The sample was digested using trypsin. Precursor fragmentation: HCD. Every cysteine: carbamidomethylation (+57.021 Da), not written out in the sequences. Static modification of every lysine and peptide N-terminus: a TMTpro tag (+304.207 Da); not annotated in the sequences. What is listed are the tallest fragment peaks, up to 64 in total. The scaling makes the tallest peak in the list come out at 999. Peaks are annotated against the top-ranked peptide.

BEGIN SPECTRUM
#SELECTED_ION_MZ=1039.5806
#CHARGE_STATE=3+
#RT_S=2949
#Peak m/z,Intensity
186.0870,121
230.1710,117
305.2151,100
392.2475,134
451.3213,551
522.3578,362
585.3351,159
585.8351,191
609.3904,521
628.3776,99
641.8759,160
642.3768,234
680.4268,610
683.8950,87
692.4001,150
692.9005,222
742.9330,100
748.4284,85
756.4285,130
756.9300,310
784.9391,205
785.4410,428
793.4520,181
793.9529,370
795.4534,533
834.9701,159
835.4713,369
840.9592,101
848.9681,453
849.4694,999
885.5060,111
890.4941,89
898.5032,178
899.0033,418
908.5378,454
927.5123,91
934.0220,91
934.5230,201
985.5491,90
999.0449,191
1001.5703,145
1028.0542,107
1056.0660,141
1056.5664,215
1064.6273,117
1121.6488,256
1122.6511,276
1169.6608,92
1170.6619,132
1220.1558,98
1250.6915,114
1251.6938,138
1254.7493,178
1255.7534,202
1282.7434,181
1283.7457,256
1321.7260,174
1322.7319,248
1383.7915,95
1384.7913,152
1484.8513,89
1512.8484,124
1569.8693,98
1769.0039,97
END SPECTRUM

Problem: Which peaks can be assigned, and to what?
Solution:
- int. QG, 186.0870
- tag ion, 305.2151
- b1, 392.2475
- y1, 451.3213
- y2, 522.3578
- b9(2+), 585.3351
- b9(2+) 13C, 585.8351
- y3, 609.3904
- b3-NH3, 628.3776
- b10(2+), 641.8759
- b10(2+) 13C, 642.3768
- y4, 680.4268
- b11(2+), 692.4001
- b11(2+) 13C, 692.9005
- b12(2+), 756.4285
- b13(2+), 784.9391
- y5, 795.4534
- b14(2+), 848.9681
- b15(2+), 898.5032
- y6, 908.5378
- b16(2+), 934.0220
- b16(2+) 13C, 934.5230
- b7, 1001.5703
- y8, 1064.6273
- y9, 1121.6488
- y9 13C, 1122.6511
- b9, 1169.6608
- b9 13C, 1170.6619
- y10, 1250.6915
- y10 13C, 1251.6938
- a10, 1254.7493
- a10 13C, 1255.7534
- b10, 1282.7434
- b10 13C, 1283.7457
- y11, 1321.7260
- y11 13C, 1322.7319
- b11, 1383.7915
- b11 13C, 1384.7913

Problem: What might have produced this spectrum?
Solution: SPRPTSAPAITQGQVAEGGVLDASAK [confident]

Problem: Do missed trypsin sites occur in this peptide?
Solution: The peptide contains none.

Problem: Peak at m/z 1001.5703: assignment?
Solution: The ion at m/z 1001.5703 is b7, corresponding to the first 7 residues (SPRPTSA), charge 1+.